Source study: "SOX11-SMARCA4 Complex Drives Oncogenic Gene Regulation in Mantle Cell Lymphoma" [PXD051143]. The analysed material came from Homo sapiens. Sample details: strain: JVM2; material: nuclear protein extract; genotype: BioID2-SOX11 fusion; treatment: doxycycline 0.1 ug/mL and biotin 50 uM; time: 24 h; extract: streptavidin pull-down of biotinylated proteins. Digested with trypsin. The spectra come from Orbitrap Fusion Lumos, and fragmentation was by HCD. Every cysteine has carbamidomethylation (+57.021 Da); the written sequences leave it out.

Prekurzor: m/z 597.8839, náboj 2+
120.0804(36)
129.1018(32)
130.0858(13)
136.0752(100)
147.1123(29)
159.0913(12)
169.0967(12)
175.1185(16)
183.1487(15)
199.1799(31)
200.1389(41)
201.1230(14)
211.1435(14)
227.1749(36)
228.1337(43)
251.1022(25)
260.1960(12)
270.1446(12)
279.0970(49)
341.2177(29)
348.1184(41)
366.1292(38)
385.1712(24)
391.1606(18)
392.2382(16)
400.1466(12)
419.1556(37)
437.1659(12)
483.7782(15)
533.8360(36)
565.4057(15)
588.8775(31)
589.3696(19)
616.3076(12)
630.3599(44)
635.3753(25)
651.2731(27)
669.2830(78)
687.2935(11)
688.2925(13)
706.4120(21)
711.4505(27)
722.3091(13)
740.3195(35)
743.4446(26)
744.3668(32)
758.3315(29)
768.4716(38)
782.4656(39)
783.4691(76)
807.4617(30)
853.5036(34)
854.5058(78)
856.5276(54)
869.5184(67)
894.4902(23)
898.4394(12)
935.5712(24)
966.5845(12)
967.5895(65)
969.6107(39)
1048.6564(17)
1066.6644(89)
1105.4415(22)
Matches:
#1 KPILLPSWIK | 0.99
Mods: none
Chemical formula: C60H99N13O12
Calculated mass: 1193.7536 Da
Precursor mass error: -0.3 ppm
Backbone bonds with an ion: 7 of 9
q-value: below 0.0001
From protein: DNA topoisomerase 2-binding protein 1 (TOPBP1, Q92547)
Order not fixed by the main ion series: P6-W8
Peak identities: 129.1018 (y1-H2O) | 130.0858 (y1-NH3) | 147.1123 (y1) | 159.0913 (imm W) | 260.1960 (y2) | 533.8360 (y9^2) | 565.4057 (b5) | 588.8775 (precursor-H2O^2) | 589.3696 (precursor-NH3^2) | 630.3599 (y5) | 743.4446 (y6) | 856.5276 (y7) | 935.5712 (b8) | 969.6107 (y8) | 1048.6564 (b9) | 1066.6644 (y9)
Likely interfering peptide: NLIAPIFLHR [z=2] - 175.1185 (y1) | 228.1337 (b2) | 341.2177 (b3) | 782.4656 (y6) | 853.5036 (y7) | 966.5845 (y8)